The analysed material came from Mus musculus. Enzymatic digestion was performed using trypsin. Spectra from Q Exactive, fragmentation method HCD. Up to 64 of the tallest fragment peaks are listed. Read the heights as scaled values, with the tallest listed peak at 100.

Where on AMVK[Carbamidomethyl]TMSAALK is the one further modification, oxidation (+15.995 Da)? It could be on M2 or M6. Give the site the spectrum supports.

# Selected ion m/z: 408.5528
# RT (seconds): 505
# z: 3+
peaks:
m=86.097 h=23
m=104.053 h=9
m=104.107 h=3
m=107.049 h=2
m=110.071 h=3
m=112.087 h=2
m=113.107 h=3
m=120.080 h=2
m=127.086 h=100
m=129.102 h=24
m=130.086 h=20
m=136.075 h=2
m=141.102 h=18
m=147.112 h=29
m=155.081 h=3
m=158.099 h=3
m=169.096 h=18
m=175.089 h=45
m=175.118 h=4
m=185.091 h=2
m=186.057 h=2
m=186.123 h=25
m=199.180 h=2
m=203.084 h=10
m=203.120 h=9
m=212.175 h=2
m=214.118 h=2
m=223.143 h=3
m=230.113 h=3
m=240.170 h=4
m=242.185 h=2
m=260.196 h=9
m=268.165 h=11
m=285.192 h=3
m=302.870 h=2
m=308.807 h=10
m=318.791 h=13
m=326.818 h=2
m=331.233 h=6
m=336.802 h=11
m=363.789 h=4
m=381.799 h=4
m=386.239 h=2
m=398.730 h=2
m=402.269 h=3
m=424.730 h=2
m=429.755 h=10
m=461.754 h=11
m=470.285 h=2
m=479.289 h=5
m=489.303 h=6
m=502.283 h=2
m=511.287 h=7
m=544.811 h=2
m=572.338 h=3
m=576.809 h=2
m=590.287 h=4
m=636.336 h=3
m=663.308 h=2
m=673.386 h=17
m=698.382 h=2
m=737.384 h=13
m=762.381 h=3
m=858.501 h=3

For b2 at 203.084, y8²⁺ at 461.754 and y7 at 737.384, M6 gives a match and placement on M2 gives none. The site is M6, that is, AMVK[Carbamidomethyl]TM[Oxidation]SAALK.

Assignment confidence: probable
Matched peaks:
- y1, 147.11
- y2, 260.20
- y3, 331.23
- y4, 402.27
- y5, 489.30
- y6, 636.34
- y7, 737.38
- y8²⁺, 461.75
- y9²⁺, 511.29
- y10²⁺, 576.81
- b2, 203.08
- y1-H2O, 129.10
- y1-NH3, 130.09
- y2-H2O, 242.19
- y6-CH4SO, 572.34
- y7-CH4SO, 673.39
- y8-CH4SO, 858.50
- y8-CH4SO²⁺, 429.76
- y9-CH4SO²⁺, 479.29
- y9-H2O²⁺, 502.28
- y10-CH4SO²⁺, 544.81
- a2, 175.09
- int(SAA), 230.11
- int(VK[Carbamidomethyl]T), 386.24
- imm(L/I), 86.10
- imm(M), 104.05